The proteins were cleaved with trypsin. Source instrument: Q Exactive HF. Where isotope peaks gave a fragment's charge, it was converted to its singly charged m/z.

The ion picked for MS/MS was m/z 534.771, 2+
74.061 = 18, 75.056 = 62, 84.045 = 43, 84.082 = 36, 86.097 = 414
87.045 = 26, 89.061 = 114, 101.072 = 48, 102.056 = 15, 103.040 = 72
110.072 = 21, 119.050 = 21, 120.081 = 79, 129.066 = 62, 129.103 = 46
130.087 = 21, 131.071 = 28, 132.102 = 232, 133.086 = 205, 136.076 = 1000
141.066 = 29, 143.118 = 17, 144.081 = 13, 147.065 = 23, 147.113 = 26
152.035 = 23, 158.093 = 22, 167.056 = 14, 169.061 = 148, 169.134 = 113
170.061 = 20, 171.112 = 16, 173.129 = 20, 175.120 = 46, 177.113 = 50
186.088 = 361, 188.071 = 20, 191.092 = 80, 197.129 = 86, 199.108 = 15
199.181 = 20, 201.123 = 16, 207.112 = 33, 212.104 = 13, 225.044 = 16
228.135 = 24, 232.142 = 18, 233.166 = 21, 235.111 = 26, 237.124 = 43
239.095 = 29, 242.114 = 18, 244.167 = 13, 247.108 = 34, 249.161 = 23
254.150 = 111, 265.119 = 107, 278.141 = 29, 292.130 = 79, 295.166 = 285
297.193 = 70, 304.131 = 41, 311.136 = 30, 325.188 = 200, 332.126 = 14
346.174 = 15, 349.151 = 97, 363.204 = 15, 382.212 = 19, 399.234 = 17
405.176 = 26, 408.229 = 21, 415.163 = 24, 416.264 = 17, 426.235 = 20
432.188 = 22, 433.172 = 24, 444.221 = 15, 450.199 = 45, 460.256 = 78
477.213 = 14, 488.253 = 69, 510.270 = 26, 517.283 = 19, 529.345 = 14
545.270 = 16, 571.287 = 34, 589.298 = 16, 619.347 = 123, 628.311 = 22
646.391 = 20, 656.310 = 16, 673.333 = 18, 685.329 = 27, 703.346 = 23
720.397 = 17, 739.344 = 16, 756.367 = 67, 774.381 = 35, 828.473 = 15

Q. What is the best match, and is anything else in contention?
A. GQYTPVGAYL (firm)

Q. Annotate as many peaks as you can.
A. imm(Y) = 136.076 | imm(L/I) = 86.097 | b(2) = 186.088 | y(2) = 295.166 | y(1) = 132.102 | int(PVGA) = 325.188 | b(2)-17 = 169.061 | y(6) = 619.347 | int(PV-28) = 169.134 | int(PVG) = 254.150 | int(YT) = 265.119 | b(3) = 349.151 | int(PV) = 197.129 | int(QY) = 292.130 | int(PVGAY) = 488.253 | b(8)-18 = 756.367 | int(GA) = 129.066 | imm(Q) = 101.072 | b(4) = 450.199 | imm(Q-17) = 84.045 | int(YT-28) = 237.124 | b(8) = 774.381 | int(YT-18) = 247.108 | b(7)-18 = 685.329 | b(4)-17 = 433.172 | int(VGA) = 228.135 | b(7) = 703.346 | b(4)-18 = 432.188 | b(6)-18 = 628.311 | a(2) = 158.093 | imm(T) = 74.061 | y(7) = 720.397 | int(TP-28) = 171.112 | int(TP) = 199.108 | b(3)-17 = 332.126

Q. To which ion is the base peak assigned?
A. m/z 136.076 corresponds to imm(Y), i.e. the immonium ion of tyrosine.

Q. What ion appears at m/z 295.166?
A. m/z 295.166, ion y(2), the last 2 residues (YL), charge 1+.

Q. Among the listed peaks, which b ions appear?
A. b2, b3, b4, b7 and b8.

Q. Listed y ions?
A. y1, y2, y6 and y7.